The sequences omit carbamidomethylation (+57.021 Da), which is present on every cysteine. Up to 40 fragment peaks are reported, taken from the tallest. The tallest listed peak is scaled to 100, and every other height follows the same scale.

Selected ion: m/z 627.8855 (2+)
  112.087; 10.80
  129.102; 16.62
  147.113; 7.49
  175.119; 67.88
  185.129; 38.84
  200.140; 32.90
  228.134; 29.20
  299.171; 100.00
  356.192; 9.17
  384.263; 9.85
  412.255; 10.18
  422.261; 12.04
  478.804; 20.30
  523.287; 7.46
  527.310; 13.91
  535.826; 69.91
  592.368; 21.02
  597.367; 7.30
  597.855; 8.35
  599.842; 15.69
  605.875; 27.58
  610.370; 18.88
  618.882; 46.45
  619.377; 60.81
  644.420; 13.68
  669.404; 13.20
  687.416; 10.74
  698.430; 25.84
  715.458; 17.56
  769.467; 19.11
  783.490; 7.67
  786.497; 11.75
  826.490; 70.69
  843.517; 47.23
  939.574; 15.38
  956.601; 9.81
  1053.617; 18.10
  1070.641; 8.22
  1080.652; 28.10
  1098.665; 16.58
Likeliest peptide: ALNLGAATVLRR
Estimated probability: 0.99
Modifications: none; Precursor mass error: -0.3 ppm; Explained intensity: 85%; Cleavages seen: 8 of 11; Residues the ladder does not order: T8-R11
Assigned peaks: [(112.087, "R-NH3 immonium"), (175.119, "y1"), (185.129, "b2"), (200.140, "int(LN-CO)"), (228.134, "int(LN)"), (299.171, "b3"), (356.192, "int(NLGA)"), (384.263, "a4"), (412.255, "b4"), (422.261, "y8²⁺"), (478.804, "y9²⁺"), (523.287, "b6-NH3"), (527.310, "y10-NH3²⁺"), (535.826, "y10²⁺"), (592.368, "y11²⁺"), (618.882, "p-H2O²⁺"), (619.377, "p-NH3²⁺"), (644.420, "y5"), (698.430, "y6-NH3"), (715.458, "y6"), (769.467, "y7-NH3"), (786.497, "y7"), (826.490, "y8-NH3"), (843.517, "y8"), (939.574, "y9-NH3"), (956.601, "y9"), (1053.617, "y10-NH3"), (1070.641, "y10"), (1080.652, "b11")]

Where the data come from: Sample conditions: run type: standard. MS/MS fragmentation: HCD. Material: synthetic peptides.